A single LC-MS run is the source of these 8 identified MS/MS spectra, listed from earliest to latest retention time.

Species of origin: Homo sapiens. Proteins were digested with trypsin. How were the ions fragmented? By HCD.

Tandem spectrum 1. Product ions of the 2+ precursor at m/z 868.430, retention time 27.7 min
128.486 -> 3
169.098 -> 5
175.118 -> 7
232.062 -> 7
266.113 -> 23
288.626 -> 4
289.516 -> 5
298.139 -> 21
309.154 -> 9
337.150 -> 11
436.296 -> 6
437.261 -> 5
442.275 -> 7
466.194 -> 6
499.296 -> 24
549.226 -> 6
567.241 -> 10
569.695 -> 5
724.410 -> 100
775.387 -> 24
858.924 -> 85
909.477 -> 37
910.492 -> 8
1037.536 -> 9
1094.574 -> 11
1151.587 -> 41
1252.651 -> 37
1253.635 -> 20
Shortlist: {"QGPAETGGQGQPQGPGLR selected as M+1": "90%"}
Formula: C71H115N25O26; From protein: Protein SCO2 homolog, mitochondrial (SCO2, O43819)
Annotation:
ion	m/z
y1 +R	175.118
y4 +PGL	442.275
y5 +G	499.296
y7 +PQ	724.410
y9 +GQ	909.477
y10 +Q	1037.536
y11 +G	1094.574
y12 +G	1151.587
y13 +T	1252.651
y16++ +PAE	775.387
b3-NH3	266.113
b4-NH3	337.150
b5-NH3	466.194
b6-NH3	567.241
precursor-H2O++	858.924
internal PA	169.098
internal PAE	298.139

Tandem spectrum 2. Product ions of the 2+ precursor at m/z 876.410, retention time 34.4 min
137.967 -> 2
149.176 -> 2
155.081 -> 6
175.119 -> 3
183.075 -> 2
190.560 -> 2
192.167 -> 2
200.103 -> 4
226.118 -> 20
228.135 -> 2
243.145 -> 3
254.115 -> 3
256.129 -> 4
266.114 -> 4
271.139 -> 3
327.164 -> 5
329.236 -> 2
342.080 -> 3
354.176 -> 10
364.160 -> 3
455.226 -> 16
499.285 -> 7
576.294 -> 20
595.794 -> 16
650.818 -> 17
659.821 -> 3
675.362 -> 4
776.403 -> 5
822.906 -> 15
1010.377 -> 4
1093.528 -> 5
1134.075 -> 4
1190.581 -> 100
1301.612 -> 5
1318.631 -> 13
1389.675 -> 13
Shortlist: {"(+43.01)-M(+15.99)TAAQPSETTVGNMVR": "99%"}
Formula: C69H118N22O27S2; From protein: Translation initiation factor eIF2B subunit beta (EIF2B2, P49770)
Annotation:
ion	m/z
y1 +R	175.119
y5	576.294
y6 +V	675.362
y7 +T	776.403
y10 +SET	1093.528
y11 +P	1190.581
y11++	595.794
y12 +Q	1318.631
y12++	659.821
y13 +A	1389.675
y12-NH3	1301.612
y12-H2O++	650.818
internal AQ	200.103
internal QP	226.118
internal AAQ	271.139

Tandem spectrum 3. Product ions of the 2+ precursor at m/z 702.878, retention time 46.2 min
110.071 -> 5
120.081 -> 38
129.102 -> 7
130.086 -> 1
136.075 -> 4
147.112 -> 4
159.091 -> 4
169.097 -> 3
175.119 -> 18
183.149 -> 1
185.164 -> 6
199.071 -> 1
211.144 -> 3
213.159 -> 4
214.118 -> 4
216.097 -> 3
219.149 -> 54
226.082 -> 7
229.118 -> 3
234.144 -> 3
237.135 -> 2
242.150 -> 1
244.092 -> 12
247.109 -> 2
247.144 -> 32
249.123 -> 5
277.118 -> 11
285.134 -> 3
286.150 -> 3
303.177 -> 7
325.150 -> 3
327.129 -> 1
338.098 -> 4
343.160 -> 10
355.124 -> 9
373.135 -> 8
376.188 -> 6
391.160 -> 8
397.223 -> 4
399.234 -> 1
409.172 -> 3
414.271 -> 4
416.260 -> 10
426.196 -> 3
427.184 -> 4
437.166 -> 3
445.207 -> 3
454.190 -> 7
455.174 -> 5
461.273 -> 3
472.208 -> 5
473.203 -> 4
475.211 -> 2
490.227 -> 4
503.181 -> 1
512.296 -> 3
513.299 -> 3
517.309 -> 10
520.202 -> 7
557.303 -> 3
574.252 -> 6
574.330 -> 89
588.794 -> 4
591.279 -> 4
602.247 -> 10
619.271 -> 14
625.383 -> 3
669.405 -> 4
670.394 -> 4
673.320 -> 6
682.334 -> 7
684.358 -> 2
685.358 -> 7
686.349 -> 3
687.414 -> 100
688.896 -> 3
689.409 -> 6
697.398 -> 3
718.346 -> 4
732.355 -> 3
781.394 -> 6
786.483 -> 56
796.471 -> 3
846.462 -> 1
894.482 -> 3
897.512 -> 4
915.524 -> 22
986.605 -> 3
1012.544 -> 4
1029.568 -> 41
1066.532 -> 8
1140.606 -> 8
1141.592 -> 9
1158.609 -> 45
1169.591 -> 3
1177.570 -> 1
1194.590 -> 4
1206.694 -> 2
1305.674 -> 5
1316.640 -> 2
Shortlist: {"VFQ(+0.98)NEVLGTLQR": "99%"}
Formula: C62H101N17O20; From protein: Translation initiation factor eIF2B subunit epsilon (EIF2B5, Q13144)
Annotation:
ion	m/z
y1 +R	175.119
y2 +Q	303.177
y3 +L	416.260
y4 +T	517.309
y5 +G	574.330
y6 +L	687.414
y7 +V	786.483
y8 +E	915.524
y9 +N	1029.568
y10 +Q(+0.98)	1158.609
y11 +F	1305.674
b2 +VF	247.144
b3 +Q(+0.98)	376.188
b4 +N	490.227
b5 +E	619.271
b6 +V	718.346
y2-NH3	286.150
y3-NH3	399.234
y5-NH3	557.303
y6-H2O	669.405
y6-NH3	670.394
y8-H2O	897.512
y9-NH3	1012.544
y10-H2O	1140.606
y10-NH3	1141.592
b4-NH3	473.203
b5-NH3	602.247
a2	219.149
a5	591.279
internal VL-CO	185.164
internal VL	213.159
internal Q(+0.98)N-CO	216.097
internal EV	229.118
internal LQ	242.150
internal Q(+0.98)N	244.092
internal FQ(+0.98)-CO	249.123
internal FQ(+0.98)	277.118
internal NEV-H2O	325.150
internal NEV	343.160
internal Q(+0.98)NE-H2O	355.124
internal Q(+0.98)NE	373.135
internal FQ(+0.98)N	391.160
internal FQ(+0.98)NE	520.202
immonium F	120.081

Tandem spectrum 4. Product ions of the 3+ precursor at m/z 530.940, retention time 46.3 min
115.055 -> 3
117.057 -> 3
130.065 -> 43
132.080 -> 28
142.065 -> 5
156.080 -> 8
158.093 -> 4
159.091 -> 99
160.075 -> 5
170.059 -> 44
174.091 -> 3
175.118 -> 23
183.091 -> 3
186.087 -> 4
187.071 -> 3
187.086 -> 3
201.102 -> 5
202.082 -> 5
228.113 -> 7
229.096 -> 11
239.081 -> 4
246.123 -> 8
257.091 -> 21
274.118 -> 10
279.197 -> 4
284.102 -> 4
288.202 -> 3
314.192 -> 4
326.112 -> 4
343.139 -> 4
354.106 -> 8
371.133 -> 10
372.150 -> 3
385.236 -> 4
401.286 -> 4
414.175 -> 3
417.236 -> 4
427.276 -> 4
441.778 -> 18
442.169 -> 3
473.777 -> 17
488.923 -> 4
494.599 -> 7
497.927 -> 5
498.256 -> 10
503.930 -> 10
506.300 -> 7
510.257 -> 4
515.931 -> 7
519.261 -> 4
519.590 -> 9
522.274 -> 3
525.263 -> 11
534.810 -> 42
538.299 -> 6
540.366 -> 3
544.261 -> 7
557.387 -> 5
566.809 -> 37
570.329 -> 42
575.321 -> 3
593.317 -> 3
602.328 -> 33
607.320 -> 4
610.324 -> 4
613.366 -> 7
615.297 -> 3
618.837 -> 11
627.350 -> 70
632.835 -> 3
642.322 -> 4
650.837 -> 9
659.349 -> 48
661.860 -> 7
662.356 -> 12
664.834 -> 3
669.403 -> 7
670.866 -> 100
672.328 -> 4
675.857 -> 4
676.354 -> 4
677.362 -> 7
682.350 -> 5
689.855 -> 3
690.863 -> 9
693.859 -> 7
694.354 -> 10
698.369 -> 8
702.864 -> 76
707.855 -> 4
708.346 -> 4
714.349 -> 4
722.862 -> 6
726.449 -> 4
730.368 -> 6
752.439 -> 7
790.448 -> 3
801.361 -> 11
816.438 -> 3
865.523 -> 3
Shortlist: {"WSNAGELM(+15.99)ELIRR": "99%"}
Formula: C68H111N21O21S; From protein: Translation initiation factor eIF2B subunit beta (EIF2B2, P49770)
Annotation:
ion	m/z
y1 +R	175.118
y4 +LIR	557.387
y4++	279.197
y6++ +M(+15.99)E	417.236
y7++ +L	473.777
y8++ +E	538.299
y9++ +G	566.809
y10++ +A	602.328
y11++ +N	659.349
y12++ +S	702.864
b2 +WS	274.118
y1-NH3	158.093
y2-NH3	314.192
y3-NH3	427.276
y4-NH3	540.366
y5-NH3	669.403
y6-NH3	816.438
y6-CH4SO++	385.236
y7-CH4SO++	441.778
y8-CH4SO++	506.300
y9-CH4SO++	534.810
y10-CH4SO++	570.329
y10-H2O++	593.317
y11-CH4SO++	627.350
y11-NH3++	650.837
y12-CH4SO++	670.866
y12-H2O++	693.859
y12-NH3++	694.354
b3-NH3	371.133
b4-NH3	442.169
a2	246.123
precursor-NH3+++	525.263
internal NAGE	372.150
immonium W	159.091

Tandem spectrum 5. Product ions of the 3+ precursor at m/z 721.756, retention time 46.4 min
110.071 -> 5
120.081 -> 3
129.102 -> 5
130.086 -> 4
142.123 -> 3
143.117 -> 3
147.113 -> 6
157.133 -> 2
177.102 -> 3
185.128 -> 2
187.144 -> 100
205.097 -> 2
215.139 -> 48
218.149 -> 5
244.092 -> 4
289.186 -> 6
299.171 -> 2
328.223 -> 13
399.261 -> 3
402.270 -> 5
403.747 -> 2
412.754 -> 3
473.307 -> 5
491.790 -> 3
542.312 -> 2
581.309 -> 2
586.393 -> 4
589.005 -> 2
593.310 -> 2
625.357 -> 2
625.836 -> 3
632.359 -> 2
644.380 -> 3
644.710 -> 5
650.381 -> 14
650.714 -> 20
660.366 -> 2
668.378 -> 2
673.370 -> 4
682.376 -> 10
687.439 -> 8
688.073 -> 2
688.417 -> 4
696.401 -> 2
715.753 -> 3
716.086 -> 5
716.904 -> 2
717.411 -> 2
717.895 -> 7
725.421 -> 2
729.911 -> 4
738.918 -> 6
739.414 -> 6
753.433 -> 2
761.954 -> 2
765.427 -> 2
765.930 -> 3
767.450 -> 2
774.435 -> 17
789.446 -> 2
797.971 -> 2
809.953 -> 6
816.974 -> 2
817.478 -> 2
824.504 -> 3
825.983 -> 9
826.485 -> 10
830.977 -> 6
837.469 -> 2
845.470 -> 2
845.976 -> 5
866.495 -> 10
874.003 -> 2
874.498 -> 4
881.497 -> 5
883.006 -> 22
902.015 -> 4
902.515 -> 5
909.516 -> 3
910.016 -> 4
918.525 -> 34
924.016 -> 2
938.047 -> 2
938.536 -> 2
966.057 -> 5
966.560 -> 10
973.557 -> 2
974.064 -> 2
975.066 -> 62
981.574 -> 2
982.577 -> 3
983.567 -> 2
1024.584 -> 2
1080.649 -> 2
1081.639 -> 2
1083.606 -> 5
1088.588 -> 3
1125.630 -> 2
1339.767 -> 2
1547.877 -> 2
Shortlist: {"TILANGALRAVTGTHTLALAAK": "99%"}
Formula: C95H167N29O28; From protein: Translation initiation factor eIF2B subunit beta (EIF2B2, P49770)
Annotation:
ion	m/z
y1 +K	147.113
y2 +A	218.149
y3 +A	289.186
y4 +L	402.270
y5 +A	473.307
y6 +L	586.393
y7 +T	687.439
y8 +H	824.504
y8++	412.754
y10 +GT	982.577
y10++	491.790
y11 +T	1083.606
y11++	542.312
y15++	761.954
y17++ +GA	825.983
y18++ +N	883.006
y19++ +A	918.525
y20++ +L	975.066
y20+++	650.381
y21+++ +I	688.073
b2 +TI	215.139
b3 +L	328.223
b4 +A	399.261
b10	981.574
b11 +V	1080.649
b14 +TGT	1339.767
b15++ +H	738.918
b16++ +T	789.446
b17++ +L	845.976
b18++ +A	881.497
b19++ +L	938.047
b20++ +A	973.557
y1-H2O	129.102
y1-NH3	130.086
y8-H2O++	403.747
y14-H2O++	696.401
y15-NH3++	753.433
y17-H2O++	816.974
y17-NH3++	817.478
y18-H2O++	874.003
y18-NH3++	874.498
y19-H2O++	909.516
y19-NH3++	910.016
y20-H2O++	966.057
y20-NH3++	966.560
b15-H2O++	729.911
b17-NH3++	837.469
a2	187.144
precursor-H2O+++	715.753
precursor-NH3+++	716.086
internal LA-CO	157.133
internal LA	185.128
internal LAN	299.171
immonium H	110.071
y20+++ 13C	650.714
b15++ 13C	739.414
y17++ 13C	826.485
b20++ 13C	974.064

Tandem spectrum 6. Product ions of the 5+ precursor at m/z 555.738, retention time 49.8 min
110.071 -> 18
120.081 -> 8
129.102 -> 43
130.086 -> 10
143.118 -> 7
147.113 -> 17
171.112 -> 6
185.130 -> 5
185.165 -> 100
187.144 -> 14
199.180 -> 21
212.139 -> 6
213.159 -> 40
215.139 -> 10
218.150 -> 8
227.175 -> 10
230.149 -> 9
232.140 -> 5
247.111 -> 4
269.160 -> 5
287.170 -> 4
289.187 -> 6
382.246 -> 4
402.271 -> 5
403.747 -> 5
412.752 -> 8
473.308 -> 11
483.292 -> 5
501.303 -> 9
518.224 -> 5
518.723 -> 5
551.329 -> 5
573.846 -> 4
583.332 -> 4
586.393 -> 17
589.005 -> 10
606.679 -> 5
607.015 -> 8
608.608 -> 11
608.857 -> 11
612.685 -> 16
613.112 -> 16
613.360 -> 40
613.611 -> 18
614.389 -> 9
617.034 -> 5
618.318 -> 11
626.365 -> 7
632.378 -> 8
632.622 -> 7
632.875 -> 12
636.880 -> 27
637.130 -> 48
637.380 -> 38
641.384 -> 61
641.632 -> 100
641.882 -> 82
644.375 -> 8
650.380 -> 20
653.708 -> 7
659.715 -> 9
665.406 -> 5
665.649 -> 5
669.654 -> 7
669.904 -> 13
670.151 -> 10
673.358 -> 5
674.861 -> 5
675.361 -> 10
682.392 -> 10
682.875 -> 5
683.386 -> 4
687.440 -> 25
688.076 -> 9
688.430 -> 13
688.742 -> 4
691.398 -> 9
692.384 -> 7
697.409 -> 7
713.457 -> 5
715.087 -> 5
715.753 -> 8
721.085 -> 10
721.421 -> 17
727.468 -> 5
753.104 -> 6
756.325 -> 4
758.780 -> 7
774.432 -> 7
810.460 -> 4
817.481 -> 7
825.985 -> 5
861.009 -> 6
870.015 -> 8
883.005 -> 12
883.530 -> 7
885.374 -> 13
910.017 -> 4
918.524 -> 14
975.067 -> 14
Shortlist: {"VIIGTKTILANGALRAVTGTHTLALAAK": "99%"}
Formula: C124H220N36O35; From protein: Translation initiation factor eIF2B subunit beta (EIF2B2, P49770)
Annotation:
ion	m/z
y1 +K	147.113
y2 +A	218.150
y3 +A	289.187
y4 +L	402.271
y5 +A	473.308
y6 +L	586.393
y7 +T	687.440
y8++ +H	412.752
y17++	825.985
y18++ +N	883.005
y18+++	589.005
y19++ +A	918.524
y19+++	612.685
y20++ +L	975.067
y20+++	650.380
y21+++ +I	688.076
b2 +VI	213.159
b7	713.457
y1-H2O	129.102
y1-NH3	130.086
y8-H2O++	403.747
y12-NH3++	583.332
y19-NH3++	910.017
a2	185.165
internal GTK-H2O	269.160
internal GTK	287.170
immonium H	110.071

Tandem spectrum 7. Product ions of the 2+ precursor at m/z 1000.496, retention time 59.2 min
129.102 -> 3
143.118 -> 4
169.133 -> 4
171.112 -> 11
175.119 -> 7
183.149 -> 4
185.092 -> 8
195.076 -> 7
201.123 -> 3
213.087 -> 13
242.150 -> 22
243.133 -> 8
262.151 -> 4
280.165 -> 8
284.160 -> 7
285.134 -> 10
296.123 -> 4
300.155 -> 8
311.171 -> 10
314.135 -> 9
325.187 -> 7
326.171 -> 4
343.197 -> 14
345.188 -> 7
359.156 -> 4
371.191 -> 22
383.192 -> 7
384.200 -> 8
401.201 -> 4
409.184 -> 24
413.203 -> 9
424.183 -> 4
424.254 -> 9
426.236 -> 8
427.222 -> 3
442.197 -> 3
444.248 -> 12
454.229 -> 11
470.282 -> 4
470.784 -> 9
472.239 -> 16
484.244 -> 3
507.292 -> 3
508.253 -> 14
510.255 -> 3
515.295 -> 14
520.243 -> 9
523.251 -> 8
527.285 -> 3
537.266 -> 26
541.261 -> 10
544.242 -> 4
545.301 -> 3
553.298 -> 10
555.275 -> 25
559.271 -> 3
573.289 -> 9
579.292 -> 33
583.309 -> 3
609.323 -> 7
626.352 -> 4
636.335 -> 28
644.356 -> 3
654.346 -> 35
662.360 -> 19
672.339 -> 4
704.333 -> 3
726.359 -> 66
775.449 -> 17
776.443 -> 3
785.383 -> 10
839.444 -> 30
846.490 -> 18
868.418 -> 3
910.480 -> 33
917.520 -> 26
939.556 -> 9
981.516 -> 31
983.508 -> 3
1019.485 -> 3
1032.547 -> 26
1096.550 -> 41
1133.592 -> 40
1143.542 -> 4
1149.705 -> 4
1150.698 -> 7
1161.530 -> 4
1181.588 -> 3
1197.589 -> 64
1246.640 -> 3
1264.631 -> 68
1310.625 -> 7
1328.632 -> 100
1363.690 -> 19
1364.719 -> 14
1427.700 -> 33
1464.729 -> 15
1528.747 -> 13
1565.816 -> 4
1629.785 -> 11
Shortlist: {"AGIETTVMTDAAIFAVM(+15.99)SR": "99%"}
Formula: C85H142N22O29S2; From protein: Translation initiation factor eIF2B subunit beta (EIF2B2, P49770)
Annotation:
ion	m/z
y1 +R	175.119
y2 +S	262.151
y3 +M(+15.99)	409.184
y4 +V	508.253
y5 +A	579.292
y6 +F	726.359
y7 +I	839.444
y8 +A	910.480
y9 +A	981.516
y10 +D	1096.550
y11 +T	1197.589
y12 +M	1328.632
y13 +V	1427.700
y14 +T	1528.747
y15 +T	1629.785
b3 +AGI	242.150
b4 +E	371.191
b5 +T	472.239
b6 +T	573.289
b12	1161.530
y3-CH4SO	345.188
y5-CH4SO	515.295
y6-CH4SO	662.360
y7-CH4SO	775.449
y9-CH4SO	917.520
y10-CH4SO	1032.547
y11-CH4SO	1133.592
y12-CH4SO	1264.631
y12-H2O	1310.625
b5-H2O	454.229
b6-H2O	555.275
b7-H2O	654.346
b8-H2O	785.383
b12-H2O	1143.542
a4	343.197
a5	444.248
internal GI-CO	143.118
internal GI	171.112
internal TV	201.123
internal IE	243.133
internal GIE	300.155
internal TDAA	359.156
internal GIET	401.201

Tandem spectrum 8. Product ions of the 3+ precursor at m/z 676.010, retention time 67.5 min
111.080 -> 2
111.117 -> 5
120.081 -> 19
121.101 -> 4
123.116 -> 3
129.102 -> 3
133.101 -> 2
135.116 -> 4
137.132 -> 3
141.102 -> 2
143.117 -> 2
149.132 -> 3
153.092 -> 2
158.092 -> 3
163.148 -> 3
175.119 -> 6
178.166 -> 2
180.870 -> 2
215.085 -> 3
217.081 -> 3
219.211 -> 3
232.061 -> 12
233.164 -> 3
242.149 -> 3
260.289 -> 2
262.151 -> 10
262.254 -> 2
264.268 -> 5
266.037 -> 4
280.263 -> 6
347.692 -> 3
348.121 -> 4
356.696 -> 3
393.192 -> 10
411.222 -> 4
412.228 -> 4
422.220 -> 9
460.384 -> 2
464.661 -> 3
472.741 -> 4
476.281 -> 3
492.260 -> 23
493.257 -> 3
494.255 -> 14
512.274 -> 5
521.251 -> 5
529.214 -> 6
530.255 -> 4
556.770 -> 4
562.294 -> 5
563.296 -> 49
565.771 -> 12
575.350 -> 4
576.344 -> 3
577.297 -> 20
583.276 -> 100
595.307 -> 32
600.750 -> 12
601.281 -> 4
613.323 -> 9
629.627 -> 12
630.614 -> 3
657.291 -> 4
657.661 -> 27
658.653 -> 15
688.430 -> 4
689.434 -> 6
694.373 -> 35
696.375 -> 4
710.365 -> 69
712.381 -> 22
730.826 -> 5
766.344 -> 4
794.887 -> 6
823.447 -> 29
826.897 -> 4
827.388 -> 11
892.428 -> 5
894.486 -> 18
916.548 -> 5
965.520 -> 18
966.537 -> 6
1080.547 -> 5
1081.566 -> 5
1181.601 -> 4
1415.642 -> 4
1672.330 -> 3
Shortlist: {"(+42.01)-AGIETTVMTDAAIFAVMSR": "85%"}
Formula: C87H144N22O29S2; From protein: Translation initiation factor eIF2B subunit beta (EIF2B2, P49770)
Annotation:
ion	m/z
y1 +R	175.119
y2 +S	262.151
y3 +M	393.192
y4 +V	492.260
y5 +A	563.296
y6 +F	710.365
y7 +I	823.447
y7++	412.228
y8 +A	894.486
y9 +A	965.520
y10 +D	1080.547
y11 +T	1181.601
y1-NH3	158.092
internal MTD	348.121
immonium F	120.081